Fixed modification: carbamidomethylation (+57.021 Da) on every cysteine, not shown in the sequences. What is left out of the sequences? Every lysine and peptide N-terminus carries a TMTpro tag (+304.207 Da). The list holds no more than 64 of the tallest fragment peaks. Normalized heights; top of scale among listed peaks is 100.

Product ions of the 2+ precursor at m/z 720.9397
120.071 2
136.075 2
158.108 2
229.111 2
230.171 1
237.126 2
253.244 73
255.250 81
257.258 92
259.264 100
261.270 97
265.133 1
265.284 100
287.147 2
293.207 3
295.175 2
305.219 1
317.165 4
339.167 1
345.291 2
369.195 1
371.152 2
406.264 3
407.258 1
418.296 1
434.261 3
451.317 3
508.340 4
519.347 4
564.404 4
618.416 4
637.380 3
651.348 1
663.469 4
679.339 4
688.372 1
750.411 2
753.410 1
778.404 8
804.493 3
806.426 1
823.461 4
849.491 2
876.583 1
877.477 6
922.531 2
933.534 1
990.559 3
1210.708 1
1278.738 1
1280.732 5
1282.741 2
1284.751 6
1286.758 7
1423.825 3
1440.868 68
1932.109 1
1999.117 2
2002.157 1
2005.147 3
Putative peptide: EMNVVLK
Confidence: good
Calculated mass: 1439.8667 Da; Precursor error: -1.3 ppm; Share of listed intensity explained: 15%; Cleavages seen: 6 of 6; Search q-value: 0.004
Annotation:
- 406.264: a1
- 434.261: b1
- 451.317: y1
- 564.404: y2
- 651.348: a3
- 663.469: y3
- 679.339: b3
- 750.411: a4
- 778.404: b4
- 876.583: y5
- 877.477: b5
- 990.559: b6
- 1440.868: precursor
Further peaks fit a co-eluting peptide: TIVWEGK, 2+, precursor 720.94. Ions: y2 508.340, b2 519.347, b3 618.416, y3 637.380, b4 804.493, y4 823.461, y5 922.531, b5 933.534

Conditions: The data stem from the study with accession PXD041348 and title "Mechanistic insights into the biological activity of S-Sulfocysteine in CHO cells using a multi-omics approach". Species of origin: Cricetulus griseus. Digested with trypsin. Instrument for these spectra: timsTOF Pro.